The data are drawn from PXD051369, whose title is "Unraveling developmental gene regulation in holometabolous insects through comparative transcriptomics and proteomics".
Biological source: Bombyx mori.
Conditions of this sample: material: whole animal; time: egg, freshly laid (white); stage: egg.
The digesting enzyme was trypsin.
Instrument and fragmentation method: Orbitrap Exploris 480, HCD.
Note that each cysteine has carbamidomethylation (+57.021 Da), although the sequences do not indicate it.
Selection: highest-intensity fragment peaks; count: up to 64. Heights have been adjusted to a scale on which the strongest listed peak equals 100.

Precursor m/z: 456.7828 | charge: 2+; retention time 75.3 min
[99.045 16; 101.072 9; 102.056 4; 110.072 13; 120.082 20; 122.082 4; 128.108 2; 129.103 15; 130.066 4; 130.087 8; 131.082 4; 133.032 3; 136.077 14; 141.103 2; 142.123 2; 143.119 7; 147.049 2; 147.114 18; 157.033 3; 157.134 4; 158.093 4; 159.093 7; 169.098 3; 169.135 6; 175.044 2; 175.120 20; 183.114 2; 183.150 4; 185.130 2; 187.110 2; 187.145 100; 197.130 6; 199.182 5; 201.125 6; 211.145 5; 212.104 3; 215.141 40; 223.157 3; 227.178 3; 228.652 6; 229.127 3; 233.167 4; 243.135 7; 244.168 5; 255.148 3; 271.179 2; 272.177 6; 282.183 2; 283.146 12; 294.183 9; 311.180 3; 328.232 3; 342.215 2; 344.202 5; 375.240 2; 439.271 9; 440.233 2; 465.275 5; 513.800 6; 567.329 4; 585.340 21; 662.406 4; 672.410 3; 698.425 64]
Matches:
#1 TLLEPLAR	good, 95%
Modified residues: none | Formula: C41H73N11O12 | Monoisotopic mass: 911.5440 Da | Bonds covered: 4 of 7 | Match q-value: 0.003 | Observed mass: 911.551 Da | Residues whose order the peaks leave open: T1-L2, P5-A7
Peak labels:
[99.045 16 <?>; 101.072 9 <?>; 102.056 4 <imm. E>; 110.072 13 <?>; 120.082 20 <?>; 122.082 4 <?>; 128.108 2 <?>; 129.103 15 <?>; 130.066 4 <?>; 130.087 8 <?>; 131.082 4 <?>; 133.032 3 <?>; 136.077 14 <?>; 141.103 2 <?>; 142.123 2 <?>; 143.119 7 <?>; 147.049 2 <?>; 147.114 18 <?>; 157.033 3 <?>; 157.134 4 <internal-LA-CO>; 158.093 4 <y1-NH3>; 159.093 7 <?>; 169.098 3 <?>; 169.135 6 <?>; 175.044 2 <?>; 175.120 20 <y1>; 183.114 2 <?>; 183.150 4 <internal-PL-CO>; 185.130 2 <internal-LA>; 187.110 2 <?>; 187.145 100 <a2>; 197.130 6 <b2-H2O>; 199.182 5 <internal-LL-CO>; 201.125 6 <?>; 211.145 5 <internal-PL>; 212.104 3 <?>; 215.141 40 <b2>; 223.157 3 <?>; 227.178 3 <internal-LL>; 228.652 6 <y4(2+)>; 229.127 3 <?>; 233.167 4 <?>; 243.135 7 <internal-LE>; 244.168 5 <?>; 255.148 3 <?>; 271.179 2 <?>; 272.177 6 <?>; 282.183 2 <internal-PLA>; 283.146 12 <?>; 294.183 9 <?>; 311.180 3 <?>; 328.232 3 <?>; 342.215 2 <y3-NH3>; 344.202 5 <?>; 375.240 2 <?>; 439.271 9 <y4-NH3>; 440.233 2 <?>; 465.275 5 <?>; 513.800 6 <?>; 567.329 4 <y5-H2O>; 585.340 21 <y5>; 662.406 4 <?>; 672.410 3 <?>; 698.425 64 <y6>]